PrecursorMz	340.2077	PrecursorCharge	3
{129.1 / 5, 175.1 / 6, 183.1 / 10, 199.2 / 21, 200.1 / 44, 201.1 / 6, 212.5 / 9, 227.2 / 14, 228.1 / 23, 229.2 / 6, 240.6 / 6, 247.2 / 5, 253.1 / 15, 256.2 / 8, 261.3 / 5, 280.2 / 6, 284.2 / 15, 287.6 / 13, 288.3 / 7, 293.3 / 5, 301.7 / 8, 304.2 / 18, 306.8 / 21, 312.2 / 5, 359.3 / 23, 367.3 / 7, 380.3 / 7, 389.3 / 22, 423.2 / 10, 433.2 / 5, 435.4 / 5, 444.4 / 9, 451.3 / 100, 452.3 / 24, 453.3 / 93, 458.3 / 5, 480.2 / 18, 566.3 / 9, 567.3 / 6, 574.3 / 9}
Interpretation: IKPISGGIPH
Estimated probability: 99%
PTMs: none; Precursor error: +4.1 ppm; Explained intensity: 29%
Peak annotations: 240.6 (y5^2), 253.1 (y2), 284.2 (y6^2), 389.3 (y8^2), 423.2 (y4), 435.4 (b4-NH3), 453.3 (y9^2), 480.2 (y5)

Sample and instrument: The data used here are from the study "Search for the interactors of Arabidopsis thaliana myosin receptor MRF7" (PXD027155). Material from Arabidopsis thaliana was analysed. The sample: strain: Col-0; material: whole seedlings; genotype: overexpression of GFP-ΔMRF7 (lacking DUF593); treatment: GFP-Trap pull-down; time: 2 weeks; medium: half-strength MS agar; extract: GFP-Trap co-immunoprecipitate, in-gel trypsin digest. Protease for the digest: trypsin. Precursors were fragmented using CID; instrument: LTQ Orbitrap Velos. Fragment tolerance: 0.5 m/z.